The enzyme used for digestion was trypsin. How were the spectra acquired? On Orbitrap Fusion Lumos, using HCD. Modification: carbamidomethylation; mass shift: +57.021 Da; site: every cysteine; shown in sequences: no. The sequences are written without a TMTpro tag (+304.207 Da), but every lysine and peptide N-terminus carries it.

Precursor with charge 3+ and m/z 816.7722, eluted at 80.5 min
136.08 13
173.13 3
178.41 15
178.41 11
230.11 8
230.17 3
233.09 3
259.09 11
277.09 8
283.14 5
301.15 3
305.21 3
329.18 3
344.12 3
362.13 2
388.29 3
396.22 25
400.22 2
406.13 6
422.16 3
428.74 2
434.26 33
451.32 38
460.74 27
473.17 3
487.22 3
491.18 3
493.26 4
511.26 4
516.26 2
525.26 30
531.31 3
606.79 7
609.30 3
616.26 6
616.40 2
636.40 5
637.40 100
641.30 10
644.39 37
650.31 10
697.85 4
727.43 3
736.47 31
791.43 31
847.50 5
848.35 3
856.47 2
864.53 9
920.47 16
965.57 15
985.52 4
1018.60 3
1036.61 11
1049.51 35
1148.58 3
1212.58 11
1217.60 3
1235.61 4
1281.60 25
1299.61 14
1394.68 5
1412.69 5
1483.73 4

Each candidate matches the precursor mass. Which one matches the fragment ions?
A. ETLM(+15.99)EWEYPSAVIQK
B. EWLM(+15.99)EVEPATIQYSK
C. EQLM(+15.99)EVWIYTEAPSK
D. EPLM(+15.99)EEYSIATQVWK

Answer: D

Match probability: 99%
Ions assigned: 451.32 (y1); 637.40 (y2); 736.47 (y3); 864.53 (y4); 965.57 (y5); 1036.61 (y6); 434.26 (b1); 531.31 (b2); 644.39 (b3); 791.43 (b4); 920.47 (b5); 1049.51 (b6); 1212.58 (b7); 1299.61 (b8); 1412.69 (b9); 1483.73 (b10); 847.50 (y4-NH3); 1018.60 (y6-H2O); 727.43 (b4-CH4SO); 856.47 (b5-CH4SO); 985.52 (b6-CH4SO); 1148.58 (b7-CH4SO); 1235.61 (b8-CH4SO); 1281.60 (b8-H2O); 1394.68 (b9-H2O); 616.40 (a3); 230.11 (TQ internal); 259.09 (EE internal); 277.09 (M(+15.99)E internal); 283.14 (ATQ-H2O internal); 301.15 (ATQ internal); 329.18 (TQV internal); 400.22 (ATQV internal); 406.13 (M(+15.99)EE internal); 422.16 (EEY internal); 487.22 (PLM(+15.99)E internal); 616.26 (PLM(+15.99)EE internal); 136.08 (Y immonium); 305.21 (whole tag)